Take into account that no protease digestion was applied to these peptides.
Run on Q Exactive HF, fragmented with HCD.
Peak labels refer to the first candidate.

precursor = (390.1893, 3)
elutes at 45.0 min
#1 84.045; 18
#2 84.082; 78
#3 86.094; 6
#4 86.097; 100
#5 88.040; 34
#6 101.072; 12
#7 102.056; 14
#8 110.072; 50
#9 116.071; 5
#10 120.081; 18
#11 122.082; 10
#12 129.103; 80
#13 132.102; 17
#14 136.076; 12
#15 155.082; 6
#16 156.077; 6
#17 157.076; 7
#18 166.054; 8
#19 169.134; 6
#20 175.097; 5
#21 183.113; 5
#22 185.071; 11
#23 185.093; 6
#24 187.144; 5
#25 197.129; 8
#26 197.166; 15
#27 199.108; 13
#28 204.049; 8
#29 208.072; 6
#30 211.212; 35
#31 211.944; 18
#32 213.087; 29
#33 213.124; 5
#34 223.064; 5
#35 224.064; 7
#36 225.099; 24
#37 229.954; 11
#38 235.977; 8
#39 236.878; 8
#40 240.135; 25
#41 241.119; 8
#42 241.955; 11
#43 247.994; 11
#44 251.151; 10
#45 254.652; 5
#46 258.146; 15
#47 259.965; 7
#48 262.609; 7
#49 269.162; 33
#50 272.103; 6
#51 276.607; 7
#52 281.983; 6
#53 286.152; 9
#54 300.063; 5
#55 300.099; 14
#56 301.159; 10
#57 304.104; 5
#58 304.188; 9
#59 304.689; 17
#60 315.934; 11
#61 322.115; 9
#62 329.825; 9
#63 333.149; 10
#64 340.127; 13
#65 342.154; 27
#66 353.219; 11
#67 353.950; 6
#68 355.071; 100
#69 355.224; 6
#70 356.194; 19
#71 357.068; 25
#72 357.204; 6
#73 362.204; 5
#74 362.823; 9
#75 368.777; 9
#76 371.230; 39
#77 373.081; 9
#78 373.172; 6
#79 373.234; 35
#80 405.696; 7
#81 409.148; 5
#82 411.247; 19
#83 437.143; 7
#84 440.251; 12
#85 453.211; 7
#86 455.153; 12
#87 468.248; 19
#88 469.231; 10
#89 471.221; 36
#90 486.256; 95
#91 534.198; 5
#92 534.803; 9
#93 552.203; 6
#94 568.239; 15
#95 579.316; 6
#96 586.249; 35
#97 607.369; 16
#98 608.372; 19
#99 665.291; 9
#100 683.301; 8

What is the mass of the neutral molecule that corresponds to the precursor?
1167.546 Da; that is (m/z − 1.00728) times 3.

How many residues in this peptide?
Residue count: 10.

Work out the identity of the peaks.
E-H2O immonium: 84.045
K-NH3 immonium: 84.082
L/I immonium: 86.097
D immonium: 88.040
E immonium: 102.056
H immonium: 110.072
y_1: 132.102
b_2-H2O: 240.135
b_2-NH3: 241.119
y_2-H2O: 251.151
b_2: 258.146
y_2: 269.162
internal DSH-H2O: 322.115
y_6-H2O(2+): 333.149
internal DSH: 340.127
y_6(2+): 342.154
b_3-H2O: 353.219
y_3: 356.194
b_3: 371.230
y_4-H2O: 453.211
internal DDSH: 455.153
b_4-H2O: 468.248
b_4-NH3: 469.231
y_4: 471.221
b_4: 486.256
internal PDDSH: 552.203
y_5-H2O: 568.239
y_5: 586.249
y_6-H2O: 665.291
y_6: 683.301

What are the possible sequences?
- KELDPDDSHL (confident, 99%)

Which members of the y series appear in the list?
y1, y2, y3, y4, y5 and y6.

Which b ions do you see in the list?
b2, b3 and b4.